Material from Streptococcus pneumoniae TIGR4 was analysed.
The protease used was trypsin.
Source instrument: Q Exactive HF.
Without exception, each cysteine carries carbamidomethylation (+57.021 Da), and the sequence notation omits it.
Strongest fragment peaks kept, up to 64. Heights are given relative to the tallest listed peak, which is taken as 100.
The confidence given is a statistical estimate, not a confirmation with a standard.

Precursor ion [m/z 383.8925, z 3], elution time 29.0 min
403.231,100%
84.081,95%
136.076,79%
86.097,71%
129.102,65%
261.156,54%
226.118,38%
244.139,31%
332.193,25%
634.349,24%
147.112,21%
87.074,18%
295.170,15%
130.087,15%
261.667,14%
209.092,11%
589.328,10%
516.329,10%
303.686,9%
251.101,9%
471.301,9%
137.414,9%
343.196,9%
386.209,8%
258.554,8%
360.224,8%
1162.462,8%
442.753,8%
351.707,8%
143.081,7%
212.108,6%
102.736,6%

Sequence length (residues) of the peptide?
10 residues in total.

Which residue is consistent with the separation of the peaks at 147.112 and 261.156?
The gap equals 114.044 and corresponds to asparagine (N), which has a residue mass of 114.043.

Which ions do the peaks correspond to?
y1 +K 147.112 | y2 +N 261.156 | y3 +A 332.193 | y4 +A 403.231 | b2(2+) +KK 129.102 | y1-17 130.087 | int AA 143.081 | int KVD 343.196 | immonium K-17 84.081 | immonium L/I 86.097 | immonium Y 136.076

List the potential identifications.
KKVDYIAANK [high]

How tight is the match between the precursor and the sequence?
Error +0.3 ppm vs. calculated m/z 383.8924.

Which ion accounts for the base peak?
Ion: y4. m/z: 403.231. Corresponds to the last 4 residues (AANK), charge 1+.